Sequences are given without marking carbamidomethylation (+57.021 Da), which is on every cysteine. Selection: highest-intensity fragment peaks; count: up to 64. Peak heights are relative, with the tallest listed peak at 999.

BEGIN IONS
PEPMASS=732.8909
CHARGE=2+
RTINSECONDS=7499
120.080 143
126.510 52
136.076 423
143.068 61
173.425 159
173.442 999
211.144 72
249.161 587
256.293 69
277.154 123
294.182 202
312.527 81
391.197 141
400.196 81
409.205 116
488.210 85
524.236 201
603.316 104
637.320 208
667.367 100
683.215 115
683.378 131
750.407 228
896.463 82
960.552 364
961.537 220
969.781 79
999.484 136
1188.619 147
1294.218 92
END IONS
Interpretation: YINNPLLIDDFK, near certain, 99%
PTMs: none
Formula: C69H105N15O20
Mass error: +0.8 ppm
Bond coverage: 8 of 11
Protein match: Tubulin polyglutamylase TTLL5 (Ttll5, Q8CHB8)
Organism: Mus musculus
Neutral mass: 1463.767 Da
Assigned peaks: {"imm F": 120.080, "imm Y": 136.076, "internal-PL": 211.144, "a2": 249.161, "b2": 277.154, "y2": 294.182, "b3": 391.197, "y3": 409.205, "b4-NH3": 488.210, "y4": 524.236, "y5": 637.320, "internal-PLLIDD": 667.367, "y6": 750.407, "y8": 960.552, "y10": 1188.619}

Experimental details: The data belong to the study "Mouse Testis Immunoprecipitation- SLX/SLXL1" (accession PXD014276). Organism of origin: Mus musculus. The proteins had been digested by trypsin. Which fragmentation method? HCD.